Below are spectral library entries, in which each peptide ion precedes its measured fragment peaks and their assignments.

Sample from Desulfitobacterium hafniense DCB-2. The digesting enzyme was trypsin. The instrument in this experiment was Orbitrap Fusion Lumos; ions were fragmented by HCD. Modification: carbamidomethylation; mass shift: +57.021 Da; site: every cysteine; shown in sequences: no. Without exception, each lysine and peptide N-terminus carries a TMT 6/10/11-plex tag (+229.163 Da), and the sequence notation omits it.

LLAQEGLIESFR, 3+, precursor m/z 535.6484
102.055/26.2% "imm. E"|110.072/12.9%|120.081/15.5% "imm. F"|136.076/8.9%|142.098/7.2%|
143.119/13.0%|158.093/10.4% "y1-NH3"|169.134/29.9%|175.120/71.0% "y1"|178.254/29.4%|
197.129/16.2%|201.088/10.5%|215.140/8.1%|230.171/56.7% "cleaved tag"|235.109/34.7%|
237.169/27.8%|241.083/7.9%|243.135/9.9%|248.644/8.6%|257.162/36.2%|
263.104/44.1%|299.063/11.3%|315.261/9.5% "a1"|321.215/10.5%|325.189/8.3%|
343.256/24.9% "b1"|376.278/79.1%|404.231/9.5%|409.221/15.3% "y3"|421.258/91.1%|
456.341/30.3% "b2"|473.331/90.5%|475.232/13.9%|483.239/8.2%|489.362/14.8%|
519.259/14.5%|527.378/27.9% "b3"|538.264/29.0% "y4"|544.368/8.8%|544.404/11.6%|
560.400/9.9%|561.756/10.5%|613.389/10.5%|621.348/100.0%|631.400/14.0%|
635.338/13.7%|645.382/7.9%|651.349/32.0% "y5"|655.437/20.2% "b4"|675.427/17.7%|
700.421/11.3%|706.436/8.2%|716.418/11.4%|734.432/75.9%|746.463/9.6%|
747.467/12.9%|772.397/8.2%|821.456/12.4% "y7"|841.501/12.6% "b6"|842.505/18.7%|
847.516/28.6%|950.498/7.4% "y8"|976.557/10.1%|1033.578/8.7%
Conf.: 0.99

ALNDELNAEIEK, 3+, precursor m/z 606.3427
102.056/10.8% "imm. E"|141.067/2.6%|156.078/2.3%|158.094/7.5% "int. NA-CO"|169.062/2.9%|
173.093/4.0% "int. AE-CO"|176.161/1.8%|186.089/10.2% "int. NA"|197.130/10.0%|201.089/7.5% "int. AE"|
215.141/8.1% "int. EL-CO"|225.125/2.9% "int. EL-H2O"|228.136/12.0% "int. LN"|230.172/33.7% "cleaved tag"|243.136/2.5% "int. EL"|
244.160/3.2% "y2-H2O++"|245.079/6.2% "int. DE"|254.152/3.2%|273.215/5.5% "a1"|298.106/3.0%|
299.174/2.5% "int. LNA"|301.210/24.2% "b1"|315.133/6.4% "int. NAE"|322.187/3.7%|332.190/2.8%|
376.279/61.5% "y1"|377.704/1.9%|383.196/2.8%|386.300/3.8% "a2"|386.709/4.3%|
402.730/4.3%|409.175/2.0%|411.243/2.2%|414.296/22.8% "b2"|443.252/1.9%|
487.313/13.0% "y2-H2O"|500.344/2.3% "a3"|504.321/2.4%|505.323/100.0% "y2"|528.340/26.0% "b3"|
535.793/12.2%|545.366/2.6%|571.382/3.8%|618.408/54.9% "y3"|626.341/4.6% "b4-NH3"|
642.365/1.8%|643.367/85.0% "b4"|729.441/6.4% "y4-H2O"|744.416/16.5% "a5"|747.452/18.1% "y4"|
754.401/2.1% "b5-H2O"|755.388/2.5% "b5-NH3"|771.410/2.2%|772.411/93.2% "b5"|818.490/8.6% "y5"|
857.501/5.1% "a6"|885.496/21.0% "b6"|932.534/4.4% "y6"|999.540/9.2% "b7"|1070.578/3.2% "b8"|
1182.595/2.0% "b9-NH3"|1183.597/2.2% "b9-NH3 M+1"|1199.621/3.0% "b9"|1200.623/3.1% "b9 M+1"
Conf.: 0.99

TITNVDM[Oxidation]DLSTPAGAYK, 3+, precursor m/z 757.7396
136.076/3.6% "imm. Y"|141.103/17.1% "int. PA-CO"|169.098/14.3% "int. PA"|171.077/6.8%|171.113/3.1% "int. TP-CO"|
178.252/5.5%|182.045/7.5%|199.072/7.4%|199.108/3.6% "int. TP"|201.124/6.1% "int. LS"|
217.065/4.3%|222.124/5.0%|226.119/16.9% "int. PAG"|230.171/34.5% "cleaved tag"|245.060/3.7%|
246.044/3.2%|263.071/32.2% "int. DM[Oxidation]"|264.174/3.3%|269.162/6.1%|297.157/9.3% "int. PAGA"|
298.141/3.2%|303.224/4.1% "a1"|314.100/10.7%|331.219/17.9% "b1"|360.088/3.7%|
376.277/44.1% "y1"|378.098/27.3% "int. DM[Oxidation]D"|379.736/3.9%|416.309/6.6% "a2"|418.249/7.6% "y6++"|
432.226/3.9%|444.304/33.1% "b2"|477.167/3.6% "int. VDM[Oxidation]D"|527.342/6.4% "b3-H2O"|536.282/6.3%|
539.342/49.5% "y2"|545.352/30.4% "b3"|578.826/3.6%|610.379/18.8% "y3"|615.370/3.3%|
631.400/10.1% "a4"|641.384/8.0% "b4-H2O"|645.343/3.3%|659.395/94.3% "b4"|667.401/66.6% "y4"|
730.469/20.2%|738.438/40.4% "y5"|817.480/3.4%|835.490/100.0% "y6"|856.467/5.6% "b6-NH3"|
873.491/66.3% "b6"|892.512/3.2%|936.538/8.0% "y7"|956.529/4.7% "b7-CH4SO"|987.549/15.2%|
1020.526/4.9% "b7"|1023.570/14.3% "y8"|1053.546/3.4%|1054.537/3.5%|1071.555/37.8% "b8-CH4SO"|
1135.553/30.8% "b8"|1184.639/4.4% "b9-CH4SO"|1254.665/3.1%|1271.670/3.1% "b10-CH4SO"
Conf.: 0.99